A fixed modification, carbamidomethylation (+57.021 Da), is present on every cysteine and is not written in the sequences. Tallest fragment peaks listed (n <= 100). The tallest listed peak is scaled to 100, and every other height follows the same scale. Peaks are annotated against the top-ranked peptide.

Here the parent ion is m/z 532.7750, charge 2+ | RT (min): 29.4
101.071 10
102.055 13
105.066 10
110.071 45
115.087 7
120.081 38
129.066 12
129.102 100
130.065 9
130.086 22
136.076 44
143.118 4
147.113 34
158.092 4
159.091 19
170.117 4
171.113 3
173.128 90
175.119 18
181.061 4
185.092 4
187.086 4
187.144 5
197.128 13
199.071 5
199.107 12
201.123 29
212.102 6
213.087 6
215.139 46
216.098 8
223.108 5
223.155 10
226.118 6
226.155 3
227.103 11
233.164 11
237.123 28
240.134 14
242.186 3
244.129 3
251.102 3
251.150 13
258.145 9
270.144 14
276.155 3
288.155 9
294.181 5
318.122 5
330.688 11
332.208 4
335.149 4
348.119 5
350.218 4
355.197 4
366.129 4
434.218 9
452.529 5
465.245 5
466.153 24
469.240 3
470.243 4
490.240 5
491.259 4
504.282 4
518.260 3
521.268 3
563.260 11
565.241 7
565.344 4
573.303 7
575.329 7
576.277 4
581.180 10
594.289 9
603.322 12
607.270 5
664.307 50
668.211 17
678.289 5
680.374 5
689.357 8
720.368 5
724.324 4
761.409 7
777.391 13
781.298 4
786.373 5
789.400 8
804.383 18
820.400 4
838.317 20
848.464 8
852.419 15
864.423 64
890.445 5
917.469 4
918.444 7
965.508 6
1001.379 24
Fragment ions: {"imm E": 102.06, "y1-NH3": 158.09, "a2": 173.13, "y1": 175.12, "b2": 201.12, "b3-H2O": 270.14, "b3": 288.16, "y2-NH3": 318.12, "y2": 335.15, "y3": 434.22, "y4": 563.26, "y5": 664.31, "y6": 777.39, "y7": 864.42}
What it could be:
1. SLSITEVCR | 99%
PTMs: only the fixed ones
Elemental formula: C43H77N13O16S
Theoretical neutral mass: 1063.5332 Da
Precursor mass error: +2.1 ppm
Share of listed intensity explained: 26%
Bonds covered: 7 of 8
Neutral mass: 1063.535 Da

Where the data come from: The proteins were cleaved with trypsin. The data come from Q Exactive HF-X.